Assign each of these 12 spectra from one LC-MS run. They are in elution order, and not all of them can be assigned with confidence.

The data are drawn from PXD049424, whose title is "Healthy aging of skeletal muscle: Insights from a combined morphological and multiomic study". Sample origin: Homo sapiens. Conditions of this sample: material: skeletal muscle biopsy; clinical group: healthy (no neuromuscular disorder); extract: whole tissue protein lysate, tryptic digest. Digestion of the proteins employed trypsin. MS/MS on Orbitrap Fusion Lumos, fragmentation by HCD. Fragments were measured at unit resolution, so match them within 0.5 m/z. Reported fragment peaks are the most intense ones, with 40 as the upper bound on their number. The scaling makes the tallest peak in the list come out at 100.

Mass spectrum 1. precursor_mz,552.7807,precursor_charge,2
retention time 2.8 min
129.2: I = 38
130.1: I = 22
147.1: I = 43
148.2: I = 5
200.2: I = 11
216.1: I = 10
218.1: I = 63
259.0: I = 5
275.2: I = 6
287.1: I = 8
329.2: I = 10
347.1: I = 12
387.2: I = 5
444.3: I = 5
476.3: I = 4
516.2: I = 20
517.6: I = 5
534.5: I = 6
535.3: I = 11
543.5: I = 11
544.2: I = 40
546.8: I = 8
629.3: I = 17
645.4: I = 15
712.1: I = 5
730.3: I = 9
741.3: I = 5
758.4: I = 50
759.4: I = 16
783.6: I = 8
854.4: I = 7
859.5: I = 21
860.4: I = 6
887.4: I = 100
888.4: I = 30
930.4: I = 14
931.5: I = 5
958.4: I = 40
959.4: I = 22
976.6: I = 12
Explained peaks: 129.2 (a1), 147.1 (y1), 200.2 (y2-18), 218.1 (y2), 329.2 (y3-18), 347.1 (y3), 387.2 (b3), 444.3 (b7^2), 476.3 (y4), 516.2 (b4), 544.2 (precursor-18^2), 629.3 (b5), 741.3 (b6-17), 758.4 (b6), 759.4 (b6+i), 887.4 (b7), 888.4 (b7+i), 930.4 (y8-18 or a8), 958.4 (b8), 959.4 (b8+i)
Peptide call: RTEELEEAK [98%]
Mods: none | Monoisotopic mass: 1103.5459 Da | Matched intensity: 75%

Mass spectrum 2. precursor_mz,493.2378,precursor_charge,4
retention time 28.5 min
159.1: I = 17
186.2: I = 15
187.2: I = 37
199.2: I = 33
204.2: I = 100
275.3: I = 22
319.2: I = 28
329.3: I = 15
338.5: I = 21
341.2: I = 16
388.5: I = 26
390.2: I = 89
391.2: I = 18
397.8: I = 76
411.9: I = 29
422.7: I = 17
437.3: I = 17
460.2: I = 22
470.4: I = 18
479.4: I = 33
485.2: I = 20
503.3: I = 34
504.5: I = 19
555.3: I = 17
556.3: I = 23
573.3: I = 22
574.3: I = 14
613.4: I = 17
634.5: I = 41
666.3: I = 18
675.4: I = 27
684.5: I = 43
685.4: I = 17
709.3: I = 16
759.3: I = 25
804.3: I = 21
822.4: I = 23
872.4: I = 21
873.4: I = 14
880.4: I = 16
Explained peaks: 186.2 (y2-18), 204.2 (y2), 319.2 (y3), 341.2 (b3-18), 390.2 (y4), 391.2 (y4+i), 460.2 (b4), 485.2 (y5-18), 503.3 (y5), 555.3 (b5-18), 556.3 (b5-17), 573.3 (b5), 634.5 (y12^2), 675.4 (b12-18^2), 684.5 (b12^2), 880.4 (y8)
Peptide call: DDKTLESGDKYDVIADGK with an M+1 precursor [90%]
Mods: none | Monoisotopic mass: 1967.9324 Da | Matched intensity: 48% | Species: Homo sapiens

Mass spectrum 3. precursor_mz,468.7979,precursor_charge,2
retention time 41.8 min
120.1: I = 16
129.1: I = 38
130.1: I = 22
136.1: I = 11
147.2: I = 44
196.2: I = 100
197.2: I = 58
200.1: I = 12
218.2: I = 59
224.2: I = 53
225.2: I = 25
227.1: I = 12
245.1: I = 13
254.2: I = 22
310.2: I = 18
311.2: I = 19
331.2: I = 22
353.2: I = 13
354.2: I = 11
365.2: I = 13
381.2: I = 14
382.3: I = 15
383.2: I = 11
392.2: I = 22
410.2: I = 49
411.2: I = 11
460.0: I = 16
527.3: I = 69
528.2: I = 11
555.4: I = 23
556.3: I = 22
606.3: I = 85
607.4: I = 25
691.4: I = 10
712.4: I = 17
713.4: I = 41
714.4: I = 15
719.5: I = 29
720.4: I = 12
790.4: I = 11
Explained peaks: 129.1 (y1-18), 147.2 (y1), 200.1 (y2-18), 218.2 (y2), 224.2 (b2-18), 311.2 (b3), 331.2 (y3), 392.2 (b4-18), 410.2 (b4), 411.2 (b4+i), 460.0 (precursor-18^2), 527.3 (y5), 528.2 (y5+i), 606.3 (b6), 607.4 (b6+i), 719.5 (b7), 720.4 (b7+i), 790.4 (b8)
Peptide call: QLS[Dehydrated]VPVIAK [30%] / other [70%]

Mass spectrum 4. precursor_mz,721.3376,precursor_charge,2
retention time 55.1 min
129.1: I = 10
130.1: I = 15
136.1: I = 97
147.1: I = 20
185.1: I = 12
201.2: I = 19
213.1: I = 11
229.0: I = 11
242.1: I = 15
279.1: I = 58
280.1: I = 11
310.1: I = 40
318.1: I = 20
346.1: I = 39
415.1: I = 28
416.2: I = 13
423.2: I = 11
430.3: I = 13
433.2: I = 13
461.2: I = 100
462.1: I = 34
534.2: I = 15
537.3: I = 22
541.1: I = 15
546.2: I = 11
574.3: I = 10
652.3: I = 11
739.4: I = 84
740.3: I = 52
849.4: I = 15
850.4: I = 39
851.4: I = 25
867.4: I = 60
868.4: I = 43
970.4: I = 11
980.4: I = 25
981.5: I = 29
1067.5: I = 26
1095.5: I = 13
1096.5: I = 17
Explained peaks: 129.1 (y1-18), 130.1 (y1-17), 136.1 (imm. Y), 147.1 (y1), 310.1 (y2), 423.2 (y3), 537.3 (y4), 652.3 (y5), 739.4 (y6), 740.3 (y6+i), 849.4 (y7-18), 850.4 (y7-17), 851.4 (y7-17+i), 867.4 (y7), 868.4 (y7+i), 980.4 (y8)
Peptide call: N[Deamidated]AM[Oxidation]QIQSDNLYK [45%] / NAM[Oxidation]QIQSDNLYK with an M+1 precursor [25%] / NAM[Oxidation]Q[Deamidated]IQSDNLYK [20%] / NAM[Oxidation]QIQ[Deamidated]SDNLYK [5%]
Species: Homo sapiens

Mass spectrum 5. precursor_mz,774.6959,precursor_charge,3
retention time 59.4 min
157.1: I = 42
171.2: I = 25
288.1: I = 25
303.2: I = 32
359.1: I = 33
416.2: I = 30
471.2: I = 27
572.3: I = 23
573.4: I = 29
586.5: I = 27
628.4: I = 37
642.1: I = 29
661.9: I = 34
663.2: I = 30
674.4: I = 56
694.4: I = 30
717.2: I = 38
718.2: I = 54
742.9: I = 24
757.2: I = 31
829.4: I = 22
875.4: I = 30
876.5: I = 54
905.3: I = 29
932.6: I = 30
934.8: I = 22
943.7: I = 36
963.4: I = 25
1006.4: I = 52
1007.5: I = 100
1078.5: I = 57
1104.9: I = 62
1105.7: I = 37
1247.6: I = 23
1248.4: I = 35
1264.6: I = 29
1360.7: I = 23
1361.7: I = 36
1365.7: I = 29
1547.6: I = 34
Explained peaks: 171.2 (b2), 359.1 (y6^2), 416.2 (a5), 717.2 (y6), 718.2 (y18^3), 757.2 (b8-18), 829.4 (y7-17), 875.4 (y14^2), 1006.4 (y8), 1104.9 (y19^2), 1248.4 (y10), 1361.7 (y11), 1547.6 (y12)
Peptide call: IGGSEEMAWLQ[Deamidated]IC[Carbamidomethyl]EPTEKDK [65%] / IGGSEEMAWLQIC[Carbamidomethyl]EPTEKDK with an M+1 precursor [15%] / other [20%]
Either deamidation, or the instrument picked a heavier isotope.
Species: Homo sapiens

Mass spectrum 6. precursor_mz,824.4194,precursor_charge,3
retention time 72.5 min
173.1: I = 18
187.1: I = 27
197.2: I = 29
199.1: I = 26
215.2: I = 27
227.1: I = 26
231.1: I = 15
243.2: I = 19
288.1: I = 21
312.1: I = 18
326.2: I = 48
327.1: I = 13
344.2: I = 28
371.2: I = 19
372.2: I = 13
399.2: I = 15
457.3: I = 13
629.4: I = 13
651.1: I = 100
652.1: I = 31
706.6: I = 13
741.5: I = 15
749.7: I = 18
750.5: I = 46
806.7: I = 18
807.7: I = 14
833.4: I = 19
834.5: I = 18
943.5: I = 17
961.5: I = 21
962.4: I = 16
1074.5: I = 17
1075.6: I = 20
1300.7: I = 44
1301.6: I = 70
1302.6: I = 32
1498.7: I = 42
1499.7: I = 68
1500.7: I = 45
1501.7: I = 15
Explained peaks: 187.1 (a2), 197.2 (b2-18), 215.2 (b2), 326.2 (b3-18), 344.2 (b3), 371.2 (y3), 457.3 (b4), 629.4 (y17^3), 651.1 (y11^2), 741.5 (y13-18^2), 750.5 (y13^2), 833.4 (y7), 943.5 (y17^2), 962.4 (y8), 1075.6 (y9), 1301.6 (y11), 1302.6 (y11+i), 1499.7 (y13), 1500.7 (y13+i)
Peptide call: ITELESVSLPTPEIQ[Deamidated]SDFLHSK [80%] / other [20%]

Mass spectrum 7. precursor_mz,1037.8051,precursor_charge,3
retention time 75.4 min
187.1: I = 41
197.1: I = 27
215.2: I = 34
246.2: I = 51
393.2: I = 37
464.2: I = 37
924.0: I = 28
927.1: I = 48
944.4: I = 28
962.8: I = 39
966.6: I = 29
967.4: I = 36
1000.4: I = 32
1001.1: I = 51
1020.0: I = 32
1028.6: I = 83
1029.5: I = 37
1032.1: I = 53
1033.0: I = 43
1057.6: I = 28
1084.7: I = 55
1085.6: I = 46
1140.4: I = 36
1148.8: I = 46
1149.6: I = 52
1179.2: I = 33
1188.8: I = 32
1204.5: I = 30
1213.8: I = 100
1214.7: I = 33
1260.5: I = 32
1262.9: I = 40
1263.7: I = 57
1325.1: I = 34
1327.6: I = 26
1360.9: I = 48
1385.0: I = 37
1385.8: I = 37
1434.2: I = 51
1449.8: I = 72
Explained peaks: 187.1 (a2), 197.1 (b2-18 or y3^2), 215.2 (b2), 246.2 (y2), 393.2 (y3), 464.2 (y4), 927.1 (y16^2), 944.4 (b8), 962.8 (y17^2), 966.6 (y25^3), 1000.4 (y26^3), 1032.1 (precursor-18^3), 1057.6 (b9), 1084.7 (y19^2), 1148.8 (y20^2), 1260.5 (b22^2), 1262.9 (y22^2), 1385.0 (y24^2)
Peptide call: LTEDEVEKLMAGQEDSNGC[Carbamidomethyl]INYEAFVK with a sodium ion in place of a proton (+21.982 Da) (unlocalised) [40%] / other [60%]

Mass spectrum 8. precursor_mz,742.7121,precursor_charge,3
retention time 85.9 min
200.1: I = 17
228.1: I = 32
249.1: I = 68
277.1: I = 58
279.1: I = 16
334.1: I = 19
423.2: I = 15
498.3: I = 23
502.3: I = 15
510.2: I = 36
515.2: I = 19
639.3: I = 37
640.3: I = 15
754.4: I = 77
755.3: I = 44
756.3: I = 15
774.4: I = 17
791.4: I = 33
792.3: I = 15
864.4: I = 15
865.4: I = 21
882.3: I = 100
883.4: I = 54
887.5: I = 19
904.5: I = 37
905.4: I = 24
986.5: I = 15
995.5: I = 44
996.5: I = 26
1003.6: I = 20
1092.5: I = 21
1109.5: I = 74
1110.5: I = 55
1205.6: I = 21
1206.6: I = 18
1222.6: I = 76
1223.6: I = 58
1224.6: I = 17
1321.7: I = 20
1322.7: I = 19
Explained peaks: 249.1 (a2), 277.1 (b2), 423.2 (y3), 498.3 (y8^2), 502.3 (b9^2), 510.2 (y4), 639.3 (y5), 640.3 (y5+i), 754.4 (y6), 755.3 (y6+i), 774.4 (b7-17), 791.4 (b7), 792.3 (b7+i), 864.4 (y7-18), 865.4 (y7-17), 882.3 (y7), 883.4 (y7+i), 887.5 (b8-17), 904.5 (b8), 905.4 (b8+i), 986.5 (b9-17), 995.5 (y8), 996.5 (y8+i), 1003.6 (b9), 1092.5 (y9-18), 1205.6 (y10-18), 1206.6 (y10-18+i)
Peptide call: IYLTADNLVLN[Deamidated]LQDESFTR [85%] / other [15%]
Mods: deamidation on N11 | Monoisotopic mass: 2225.1216 Da | Matched intensity: 67% | Species: Homo sapiens

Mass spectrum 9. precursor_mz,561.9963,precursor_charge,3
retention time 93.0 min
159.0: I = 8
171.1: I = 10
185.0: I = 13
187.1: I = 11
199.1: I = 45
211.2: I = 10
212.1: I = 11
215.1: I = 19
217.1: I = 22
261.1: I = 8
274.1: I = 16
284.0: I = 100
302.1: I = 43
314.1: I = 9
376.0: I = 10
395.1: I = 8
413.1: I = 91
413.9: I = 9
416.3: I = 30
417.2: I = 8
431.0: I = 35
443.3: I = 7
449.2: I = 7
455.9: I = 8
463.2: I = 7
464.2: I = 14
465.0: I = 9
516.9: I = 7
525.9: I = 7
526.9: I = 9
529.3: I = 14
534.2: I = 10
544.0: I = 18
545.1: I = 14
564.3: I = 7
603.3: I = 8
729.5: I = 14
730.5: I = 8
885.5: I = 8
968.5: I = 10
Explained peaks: none made
Peptide call: no reliable match

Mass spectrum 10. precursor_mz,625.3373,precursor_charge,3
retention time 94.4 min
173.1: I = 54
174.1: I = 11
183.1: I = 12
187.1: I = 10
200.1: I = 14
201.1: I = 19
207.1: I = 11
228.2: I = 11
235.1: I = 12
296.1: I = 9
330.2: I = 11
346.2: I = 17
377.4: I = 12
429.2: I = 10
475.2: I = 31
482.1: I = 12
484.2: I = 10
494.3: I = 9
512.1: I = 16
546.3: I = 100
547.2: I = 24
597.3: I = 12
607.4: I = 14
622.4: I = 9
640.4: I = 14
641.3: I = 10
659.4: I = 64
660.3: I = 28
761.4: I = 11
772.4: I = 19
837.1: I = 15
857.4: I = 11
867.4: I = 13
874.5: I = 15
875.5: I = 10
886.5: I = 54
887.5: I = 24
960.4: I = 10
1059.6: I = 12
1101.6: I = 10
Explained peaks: 207.1 (a2), 235.1 (b2), 330.2 (y6^2), 346.2 (y3), 475.2 (y4), 494.3 (b9^2), 546.3 (y5 or b5), 659.4 (y6), 660.3 (y6+i), 761.4 (b7), 772.4 (y7), 857.4 (b8-17), 874.5 (b8), 875.5 (b8+i)
Peptide call: FSPLTTNLIN[Deamidated]LLAENGR [55%] / FSPLTTNLINLLAENGR with an M+1 precursor [35%]
Species: Homo sapiens

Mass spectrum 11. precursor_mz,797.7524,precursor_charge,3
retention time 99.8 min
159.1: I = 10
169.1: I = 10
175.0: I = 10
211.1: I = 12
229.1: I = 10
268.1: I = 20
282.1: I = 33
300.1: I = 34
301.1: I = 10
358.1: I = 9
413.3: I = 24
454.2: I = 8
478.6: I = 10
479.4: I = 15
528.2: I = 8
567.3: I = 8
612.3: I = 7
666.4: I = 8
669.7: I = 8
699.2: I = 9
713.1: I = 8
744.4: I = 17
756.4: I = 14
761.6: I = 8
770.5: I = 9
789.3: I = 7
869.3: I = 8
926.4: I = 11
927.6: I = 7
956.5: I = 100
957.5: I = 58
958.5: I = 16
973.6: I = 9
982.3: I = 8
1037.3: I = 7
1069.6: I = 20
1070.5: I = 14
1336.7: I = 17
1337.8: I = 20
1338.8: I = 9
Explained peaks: 175.0 (y1), 211.1 (b2-18), 229.1 (b2), 282.1 (b3-18), 300.1 (b3), 413.3 (b4), 528.2 (b11^2), 612.3 (b13^2), 744.4 (y6), 770.5 (b8), 869.3 (b9), 926.4 (b10), 927.6 (b10+i), 956.5 (y8), 957.5 (y8+i), 1069.6 (y9), 1070.5 (y9+i), 1336.7 (y12)
Peptide call: [Formyl]-ISAINDAGVGEPAVIPDVEIVER [85%] / other [15%]
Mods: formylation on the N-terminus | Monoisotopic mass: 2390.2329 Da | Matched intensity: 63% | Species: Homo sapiens

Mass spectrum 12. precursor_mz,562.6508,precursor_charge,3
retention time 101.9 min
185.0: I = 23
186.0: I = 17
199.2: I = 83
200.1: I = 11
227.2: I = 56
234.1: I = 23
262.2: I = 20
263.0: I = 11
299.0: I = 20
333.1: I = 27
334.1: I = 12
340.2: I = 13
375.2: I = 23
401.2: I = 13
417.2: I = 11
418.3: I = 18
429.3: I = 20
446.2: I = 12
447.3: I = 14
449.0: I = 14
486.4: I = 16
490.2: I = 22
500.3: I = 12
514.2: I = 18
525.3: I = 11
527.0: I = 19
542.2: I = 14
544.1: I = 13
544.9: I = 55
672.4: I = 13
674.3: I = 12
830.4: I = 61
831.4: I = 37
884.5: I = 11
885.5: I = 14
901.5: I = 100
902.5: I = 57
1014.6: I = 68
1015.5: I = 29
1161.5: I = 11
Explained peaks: 199.2 (a2), 227.2 (b2), 340.2 (b3), 401.2 (y3-18), 490.2 (y4), 525.3 (b5), 672.4 (b6), 674.3 (y12^2), 830.4 (y7), 831.4 (y7+i), 901.5 (y8), 902.5 (y8+i), 1014.6 (y9), 1015.5 (y9+i), 1161.5 (y10)
Peptide call: ILLANFLAQT[Dehydrated]EALMR [55%] / ILLANFLAQTE[Dehydrated]ALMR [30%] / other [15%]
Same sequence; the site is what is uncertain.
Species: Homo sapiens